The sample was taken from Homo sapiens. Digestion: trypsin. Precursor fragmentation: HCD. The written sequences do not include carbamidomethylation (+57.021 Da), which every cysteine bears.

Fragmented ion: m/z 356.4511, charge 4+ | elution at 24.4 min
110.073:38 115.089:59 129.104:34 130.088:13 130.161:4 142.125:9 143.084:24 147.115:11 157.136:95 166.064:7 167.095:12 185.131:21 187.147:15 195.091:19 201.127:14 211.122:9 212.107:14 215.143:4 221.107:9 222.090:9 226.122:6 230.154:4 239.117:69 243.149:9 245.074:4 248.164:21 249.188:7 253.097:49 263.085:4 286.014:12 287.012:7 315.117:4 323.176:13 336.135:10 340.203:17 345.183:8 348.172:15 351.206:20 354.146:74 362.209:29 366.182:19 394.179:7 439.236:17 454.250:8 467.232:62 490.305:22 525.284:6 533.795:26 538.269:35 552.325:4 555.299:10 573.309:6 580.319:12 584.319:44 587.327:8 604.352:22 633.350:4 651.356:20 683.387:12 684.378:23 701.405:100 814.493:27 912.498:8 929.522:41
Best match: AAITHDIPNKNTK, confident, 99%
Chemical formula: C61H103N19O20 | Theoretical neutral mass: 1421.7627 Da | Backbone bonds with an ion: 11 of 12 | From protein: Golgin-45 (BLZF1, Q9H2G9) | Protein's organism: Homo sapiens | Observed mass: 1421.775 Da | Residues whose order the peaks leave open: none
Assigned peaks: 701.405 y6; 157.136 AI-CO internal; 354.146 THD internal; 239.117 TH internal; 467.232 ITHD internal; 115.089 a2; 253.097 HD internal; 584.319 y10^2+; 929.522 y8; 110.073 Imm-H; 129.104 y1-H2O; 362.209 y3; 814.493 y7; 533.795 y9^2+; 143.084 b2; 684.378 y6-NH3; 490.305 y4; 604.352 y5; 185.131 AI internal; 248.164 y2; 351.206 y6^2+; 366.182 HDI internal; 340.203 PNK internal; 187.147 IT-CO internal; 212.107 PN internal; 130.088 y1-NH3; 147.115 y1; 336.135 THD-H2O internal; 555.299 PNKNT internal; 211.122 TH-CO internal; 243.149 NK internal; 221.107 TH-H2O internal; 454.250 PNKN internal; 912.498 y8-NH3; 587.327 y5-NH3; 345.183 y3-NH3; 525.284 y9-NH3^2+; 230.154 y2-H2O; 215.143 IT internal